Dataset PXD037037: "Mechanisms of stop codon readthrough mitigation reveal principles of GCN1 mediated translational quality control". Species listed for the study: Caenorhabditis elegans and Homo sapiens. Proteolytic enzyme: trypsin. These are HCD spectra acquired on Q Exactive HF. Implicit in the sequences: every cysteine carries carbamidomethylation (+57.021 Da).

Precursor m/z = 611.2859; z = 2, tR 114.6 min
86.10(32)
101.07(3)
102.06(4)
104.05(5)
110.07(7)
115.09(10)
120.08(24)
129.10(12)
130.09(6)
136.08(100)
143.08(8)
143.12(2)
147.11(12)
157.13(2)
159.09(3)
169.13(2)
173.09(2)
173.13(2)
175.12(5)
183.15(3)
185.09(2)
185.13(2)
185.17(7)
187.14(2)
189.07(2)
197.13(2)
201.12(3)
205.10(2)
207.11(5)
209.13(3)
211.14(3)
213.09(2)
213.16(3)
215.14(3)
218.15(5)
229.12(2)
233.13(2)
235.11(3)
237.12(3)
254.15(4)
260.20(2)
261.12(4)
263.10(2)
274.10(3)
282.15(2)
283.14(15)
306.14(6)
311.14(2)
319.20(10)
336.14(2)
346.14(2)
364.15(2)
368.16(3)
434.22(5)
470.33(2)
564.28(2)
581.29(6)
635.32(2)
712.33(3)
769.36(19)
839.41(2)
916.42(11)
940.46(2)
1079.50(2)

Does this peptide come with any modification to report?
No, nothing to report.

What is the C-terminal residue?
The residue is lysine (K).

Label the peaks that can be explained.
147.11: y1 +K, 218.15: y2 +A, 319.20: y3 +T, 434.22: y4 +D, 581.29: y5 +F, 712.33: y6 +M, 769.36: y7 +G, 916.42: y8 +F, 1079.50: y9 +Y, 143.08: b2 +AA, 306.14: b3 +Y, 129.10: y1-H2O, 130.09: y1-NH3, 201.12: y2-NH3, 282.15: y5-H2O^2, 115.09: a2, 173.09: int TA, 189.07: int GM, 205.10: int FG, 207.11: int AY-CO, 235.11: int AY, 263.10: int FD, 283.14: int YF-CO, 311.14: int YF, 336.14: int FGM, 346.14: int FDT-H2O, 364.15: int FDT, 368.16: int YFG, 104.05: imm M, 120.08: imm F, 136.08: imm Y

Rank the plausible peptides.
  AAYFGMFDTAK (confidence 0.99)

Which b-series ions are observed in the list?
b2 and b3.

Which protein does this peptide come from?
ADP/ATP translocase (ant-1.4, G5EFU2, Caenorhabditis elegans), residues 205 to 215; it is shared, with other genes numbering 5.